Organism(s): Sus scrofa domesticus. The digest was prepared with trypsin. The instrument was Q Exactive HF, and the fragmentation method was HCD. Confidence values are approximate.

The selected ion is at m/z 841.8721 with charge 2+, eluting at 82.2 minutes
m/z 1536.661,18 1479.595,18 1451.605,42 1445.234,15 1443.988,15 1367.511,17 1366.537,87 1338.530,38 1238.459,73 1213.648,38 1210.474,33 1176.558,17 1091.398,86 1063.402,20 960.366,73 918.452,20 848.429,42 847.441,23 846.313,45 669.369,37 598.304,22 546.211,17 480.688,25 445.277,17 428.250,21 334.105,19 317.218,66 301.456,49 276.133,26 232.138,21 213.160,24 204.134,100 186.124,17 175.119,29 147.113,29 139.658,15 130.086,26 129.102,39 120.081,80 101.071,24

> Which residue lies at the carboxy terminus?
Lysine (K)

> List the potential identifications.
[Gln->pyro-Glu]-QSSSSRDDNMFQIGK (high, 99%)

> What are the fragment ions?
[(101.071, "imm(Q)"), (120.081, "imm(F)"), (129.102, "y1-H2O"), (130.086, "y1-NH3"), (147.113, "y1"), (186.124, "y2-H2O"), (204.134, "y2"), (276.133, "internal FQ"), (317.218, "y3"), (428.250, "y4-NH3"), (445.277, "y4"), (480.688, "b9(2+)"), (546.211, "b10(2+)"), (846.313, "b8"), (960.366, "b9"), (1091.398, "b10"), (1210.474, "a11"), (1238.459, "b11"), (1338.530, "a12"), (1366.537, "b12"), (1479.595, "b13"), (1536.661, "b14")]